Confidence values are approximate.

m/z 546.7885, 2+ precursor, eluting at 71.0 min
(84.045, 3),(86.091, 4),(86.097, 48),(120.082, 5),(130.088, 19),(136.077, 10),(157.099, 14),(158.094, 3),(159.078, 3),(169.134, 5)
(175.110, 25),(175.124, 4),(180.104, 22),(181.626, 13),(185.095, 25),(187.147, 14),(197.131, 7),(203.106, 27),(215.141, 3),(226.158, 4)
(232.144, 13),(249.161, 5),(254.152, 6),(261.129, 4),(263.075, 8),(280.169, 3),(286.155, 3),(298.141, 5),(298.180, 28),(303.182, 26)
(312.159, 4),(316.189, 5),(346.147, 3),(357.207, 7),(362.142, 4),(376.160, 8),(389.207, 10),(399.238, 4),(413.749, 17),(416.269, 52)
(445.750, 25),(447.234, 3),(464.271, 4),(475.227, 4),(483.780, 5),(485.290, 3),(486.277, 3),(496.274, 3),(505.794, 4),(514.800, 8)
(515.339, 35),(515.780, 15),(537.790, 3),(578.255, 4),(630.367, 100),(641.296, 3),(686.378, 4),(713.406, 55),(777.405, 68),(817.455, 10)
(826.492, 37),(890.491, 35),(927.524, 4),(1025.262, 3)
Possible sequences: {"TTLM(+15.99)DVLAGR": "almost certain"}
PTMs: oxidation on M4
Elemental formula: C45H81N13O16S
Calculated mass: 1091.5645 Da
Mass error: -1.9 ppm
Share of listed intensity explained: 80%
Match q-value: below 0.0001
Explained peaks:
86.097: immonium L/I
158.094: y1-NH3
175.110: a2
175.124: y1
185.095: b2-H2O
187.147: internal-TL-CO
197.131: internal-TL-H2O
203.106: b2
215.141: internal-TL
232.144: y2
261.129: internal-LM(+15.99)
263.075: internal-M(+15.99)D
286.155: y3-NH3
298.180: b3-H2O
303.182: y3
316.189: b3
357.207: y7-CH4SO 2+
362.142: internal-M(+15.99)DV
376.160: internal-LM(+15.99)D
389.207: y7 2+
399.238: y4-NH3
413.749: y8-CH4SO 2+
416.269: y4
445.750: y8 2+
464.271: y9-CH4SO 2+
475.227: internal-LM(+15.99)DV
496.274: y9 2+
514.800: parent-CH4SO 2+
515.339: y5
537.790: parent-H2O 2+
578.255: b5
630.367: y6
713.406: y7-CH4SO
777.405: y7
826.492: y8-CH4SO
890.491: y8

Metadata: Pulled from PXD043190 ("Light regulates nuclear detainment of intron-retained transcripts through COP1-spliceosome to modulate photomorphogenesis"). Sampled organism(s): Arabidopsis thaliana. The sample: genotype: DCS2 overexpression (YFP tag); treatment: immunoprecipitation bait DCS2 (YFP tag). Enzymatic digestion was performed using trypsin. Measured on Orbitrap Fusion (HCD).